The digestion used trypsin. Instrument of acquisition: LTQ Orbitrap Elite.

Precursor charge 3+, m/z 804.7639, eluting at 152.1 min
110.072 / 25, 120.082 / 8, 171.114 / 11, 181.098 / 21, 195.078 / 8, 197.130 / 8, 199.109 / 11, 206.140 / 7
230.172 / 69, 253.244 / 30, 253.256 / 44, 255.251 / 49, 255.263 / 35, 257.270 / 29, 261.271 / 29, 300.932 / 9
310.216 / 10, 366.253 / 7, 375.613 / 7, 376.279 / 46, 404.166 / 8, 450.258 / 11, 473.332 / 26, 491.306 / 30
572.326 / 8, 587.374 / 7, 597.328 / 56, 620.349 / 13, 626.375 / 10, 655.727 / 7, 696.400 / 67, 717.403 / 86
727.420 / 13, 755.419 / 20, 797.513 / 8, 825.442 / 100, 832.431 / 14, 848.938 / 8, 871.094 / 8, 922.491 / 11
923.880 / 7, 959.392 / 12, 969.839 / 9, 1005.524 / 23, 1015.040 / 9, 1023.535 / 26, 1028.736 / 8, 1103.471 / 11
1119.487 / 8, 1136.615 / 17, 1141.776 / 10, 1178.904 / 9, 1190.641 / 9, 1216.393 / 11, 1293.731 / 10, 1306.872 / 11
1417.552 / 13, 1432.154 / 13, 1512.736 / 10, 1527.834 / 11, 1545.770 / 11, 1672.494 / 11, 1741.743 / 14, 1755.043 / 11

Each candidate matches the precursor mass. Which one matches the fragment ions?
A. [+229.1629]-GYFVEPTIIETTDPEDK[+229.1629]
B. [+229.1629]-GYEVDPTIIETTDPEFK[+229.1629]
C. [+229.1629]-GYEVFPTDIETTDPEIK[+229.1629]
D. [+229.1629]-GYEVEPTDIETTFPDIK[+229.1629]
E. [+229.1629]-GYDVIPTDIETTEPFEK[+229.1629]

Answer: A, [+229.1629]-GYFVEPTIIETTDPEDK[+229.1629]. Matches (b and y ions) = 11 for A, 2 for B, 5 for C, 3 for D and 2 for E.

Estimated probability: 0.90
Explained peaks: [(120.082, "Imm-F"), (171.114, "int(PT-CO)"), (181.098, "int(PT-H2O)"), (199.109, "int(PT)"), (230.172, "intact tag"), (376.279, "y1"), (450.258, "b2"), (491.306, "y2"), (597.328, "b3"), (620.349, "y3"), (696.400, "b4"), (717.403, "y4"), (825.442, "b5"), (832.431, "y5"), (922.491, "b6"), (1005.524, "b7-H2O"), (1023.535, "b7")]